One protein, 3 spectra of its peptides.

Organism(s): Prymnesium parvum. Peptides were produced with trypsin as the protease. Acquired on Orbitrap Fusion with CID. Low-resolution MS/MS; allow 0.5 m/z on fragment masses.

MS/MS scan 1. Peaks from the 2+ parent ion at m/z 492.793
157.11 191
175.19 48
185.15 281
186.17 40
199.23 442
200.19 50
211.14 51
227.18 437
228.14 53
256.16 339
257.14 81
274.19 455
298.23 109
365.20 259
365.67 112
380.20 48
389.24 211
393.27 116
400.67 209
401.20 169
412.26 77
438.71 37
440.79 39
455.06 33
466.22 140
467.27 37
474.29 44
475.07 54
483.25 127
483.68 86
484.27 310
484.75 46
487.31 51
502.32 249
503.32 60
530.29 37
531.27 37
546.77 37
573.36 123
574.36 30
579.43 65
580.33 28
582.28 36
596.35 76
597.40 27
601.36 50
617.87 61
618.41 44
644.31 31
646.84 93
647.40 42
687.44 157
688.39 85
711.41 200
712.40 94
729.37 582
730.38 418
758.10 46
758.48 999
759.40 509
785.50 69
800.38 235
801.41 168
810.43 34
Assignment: LIANAIDVR
Estimated probability: 99%
Ions assigned:
157.11 191 y(1)-H2O
175.19 48 y(1)
185.15 281 n/a
186.17 40 n/a
199.23 442 a(2)
200.19 50 n/a
211.14 51 n/a
227.18 437 b(2)
228.14 53 n/a
256.16 339 y(2)-H2O
257.14 81 n/a
274.19 455 y(2)
298.23 109 b(3)
365.20 259 n/a
365.67 112 n/a
380.20 48 n/a
389.24 211 y(3)
393.27 116 n/a
400.67 209 n/a
401.20 169 n/a
412.26 77 b(4)
438.71 37 n/a
440.79 39 n/a
455.06 33 n/a
466.22 140 b(5)-NH3
467.27 37 b(5)-NH3+i
474.29 44 n/a
475.07 54 n/a
483.25 127 b(5)
483.68 86 p-H2O(2+)
484.27 310 n/a
484.75 46 n/a
487.31 51 n/a
502.32 249 y(4)
503.32 60 y(4)+i
530.29 37 n/a
531.27 37 n/a
546.77 37 n/a
573.36 123 y(5)
574.36 30 y(5)+i
579.43 65 b(6)-NH3
580.33 28 b(6)-NH3+i
582.28 36 n/a
596.35 76 b(6)
597.40 27 b(6)+i
601.36 50 n/a
617.87 61 n/a
618.41 44 n/a
644.31 31 n/a
646.84 93 n/a
647.40 42 n/a
687.44 157 y(6)
688.39 85 y(6)+i
711.41 200 b(7)
712.40 94 b(7)+i
729.37 582 n/a
730.38 418 n/a
758.10 46 n/a
758.48 999 y(7)
759.40 509 y(7)+i
785.50 69 n/a
800.38 235 n/a
801.41 168 n/a
810.43 34 b(8)

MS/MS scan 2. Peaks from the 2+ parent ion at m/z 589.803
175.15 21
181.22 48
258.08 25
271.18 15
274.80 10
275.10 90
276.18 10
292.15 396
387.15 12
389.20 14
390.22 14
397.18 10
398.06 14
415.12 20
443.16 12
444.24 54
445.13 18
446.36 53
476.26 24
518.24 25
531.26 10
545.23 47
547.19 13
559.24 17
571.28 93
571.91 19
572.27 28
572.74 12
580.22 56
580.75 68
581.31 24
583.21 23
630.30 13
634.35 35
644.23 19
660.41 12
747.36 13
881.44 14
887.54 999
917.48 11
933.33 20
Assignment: YQPGVVSETAK
Estimated probability: 98%
Ions assigned:
175.15 21 n/a
181.22 48 n/a
258.08 25 n/a
271.18 15 n/a
274.80 10 n/a
275.10 90 b(2)-NH3
276.18 10 n/a
292.15 396 b(2)
387.15 12 n/a
389.20 14 n/a
390.22 14 n/a
397.18 10 n/a
398.06 14 n/a
415.12 20 n/a
443.16 12 n/a
444.24 54 y(9)(2+)
445.13 18 n/a
446.36 53 b(4)
476.26 24 n/a
518.24 25 y(5)-NH3
531.26 10 n/a
545.23 47 b(5)
547.19 13 n/a
559.24 17 n/a
571.28 93 n/a
571.91 19 n/a
572.27 28 n/a
572.74 12 n/a
580.22 56 n/a
580.75 68 p-H2O(2+)
581.31 24 n/a
583.21 23 n/a
630.30 13 n/a
634.35 35 y(6)
644.23 19 n/a
660.41 12 n/a
747.36 13 n/a
881.44 14 n/a
887.54 999 y(9)
917.48 11 n/a
933.33 20 n/a

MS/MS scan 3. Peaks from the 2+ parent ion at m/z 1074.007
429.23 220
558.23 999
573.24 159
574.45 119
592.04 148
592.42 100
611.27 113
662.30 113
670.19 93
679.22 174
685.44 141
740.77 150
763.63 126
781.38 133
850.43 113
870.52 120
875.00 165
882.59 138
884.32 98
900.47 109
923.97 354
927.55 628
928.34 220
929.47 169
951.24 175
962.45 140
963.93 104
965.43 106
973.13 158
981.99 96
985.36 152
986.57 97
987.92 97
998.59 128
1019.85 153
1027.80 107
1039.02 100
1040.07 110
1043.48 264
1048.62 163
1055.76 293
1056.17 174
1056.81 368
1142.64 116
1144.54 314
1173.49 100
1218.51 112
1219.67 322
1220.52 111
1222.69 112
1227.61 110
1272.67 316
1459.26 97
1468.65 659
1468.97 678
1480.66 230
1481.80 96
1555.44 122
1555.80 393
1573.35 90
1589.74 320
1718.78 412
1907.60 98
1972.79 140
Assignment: NWQYSPVQTDEQLPNTAR
Estimated probability: 99%
Ions assigned:
429.23 220 b(3)
558.23 999 y(5)
573.24 159 n/a
574.45 119 n/a
592.04 148 b(4)
592.42 100 n/a
611.27 113 n/a
662.30 113 b(5)-NH3
670.19 93 n/a
679.22 174 b(5)
685.44 141 n/a
740.77 150 n/a
763.63 126 n/a
781.38 133 y(7)-H2O
850.43 113 n/a
870.52 120 n/a
875.00 165 n/a
882.59 138 n/a
884.32 98 n/a
900.47 109 n/a
923.97 354 y(16)(2+)
927.55 628 n/a
928.34 220 n/a
929.47 169 n/a
951.24 175 n/a
962.45 140 n/a
963.93 104 n/a
965.43 106 n/a
973.13 158 n/a
981.99 96 n/a
985.36 152 b(8)-H2O
986.57 97 n/a
987.92 97 n/a
998.59 128 n/a
1019.85 153 n/a
1027.80 107 n/a
1039.02 100 n/a
1040.07 110 n/a
1043.48 264 y(9)
1048.62 163 n/a
1055.76 293 n/a
1056.17 174 n/a
1056.81 368 n/a
1142.64 116 n/a
1144.54 314 y(10)
1173.49 100 n/a
1218.51 112 n/a
1219.67 322 b(10)
1220.52 111 b(10)+i
1222.69 112 n/a
1227.61 110 n/a
1272.67 316 y(11)
1459.26 97 n/a
1468.65 659 n/a
1468.97 678 y(13)
1480.66 230 n/a
1481.80 96 n/a
1555.44 122 n/a
1555.80 393 y(14)
1573.35 90 n/a
1589.74 320 b(13)
1718.78 412 y(15)
1907.60 98 n/a
1972.79 140 b(17)

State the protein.
Uncharacterized protein (AB1Y20_004063, A0AB34J733).

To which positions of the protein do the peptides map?
YQPGVVSETAK (282-292), NWQYSPVQTDEQLPNTAR (590-607), LIANAIDVR (608-616).

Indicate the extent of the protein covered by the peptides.
Sequence coverage is 6% (38 of 643 residues).